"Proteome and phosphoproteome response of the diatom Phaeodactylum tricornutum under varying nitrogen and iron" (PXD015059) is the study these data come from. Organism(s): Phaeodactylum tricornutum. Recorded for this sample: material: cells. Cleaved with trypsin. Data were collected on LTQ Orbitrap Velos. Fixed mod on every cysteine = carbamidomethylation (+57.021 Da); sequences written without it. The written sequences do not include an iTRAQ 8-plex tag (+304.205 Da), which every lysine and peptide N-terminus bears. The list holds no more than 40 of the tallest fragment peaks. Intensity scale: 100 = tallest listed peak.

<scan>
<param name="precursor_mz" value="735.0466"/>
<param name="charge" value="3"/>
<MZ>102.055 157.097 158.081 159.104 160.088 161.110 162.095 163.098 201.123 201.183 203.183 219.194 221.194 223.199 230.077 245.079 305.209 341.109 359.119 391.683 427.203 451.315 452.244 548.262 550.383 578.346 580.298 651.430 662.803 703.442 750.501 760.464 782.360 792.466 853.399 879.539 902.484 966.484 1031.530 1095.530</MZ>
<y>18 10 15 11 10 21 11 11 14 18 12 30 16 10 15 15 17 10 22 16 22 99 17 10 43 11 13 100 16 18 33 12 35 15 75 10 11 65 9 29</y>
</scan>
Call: M[Oxidation]GASDALENDEVTVK (very high, 99%)
Molecular formula: C78[13C]14H155N23[15N]2O34S
Calculated monoisotopic mass: 2202.1299 Da
Precursor mass error: -5.4 ppm
Intensity explained: 67%
Bonds covered: 11 of 14
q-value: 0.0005
From protein: Uncharacterized protein (PHATRDRAFT_44320, B7FTP6)
Position in protein: 291-305
Observed mass: 2202.118 Da
Order taken from the database: G2-A3, S4-D5, N9-D10
Peak annotations:
immonium E	102.055
internal-VT	201.123
internal-ND	230.077
cleaved tag	305.209
internal-END-H2O	341.109
internal-END	359.119
y1	451.315
b1	452.244
y2	550.383
b3	580.298
y3	651.430
y4	750.501
b5	782.360
b6	853.399
y5	879.539
b7-CH4SO	902.484
b7	966.484
b8-CH4SO	1031.530
b8	1095.530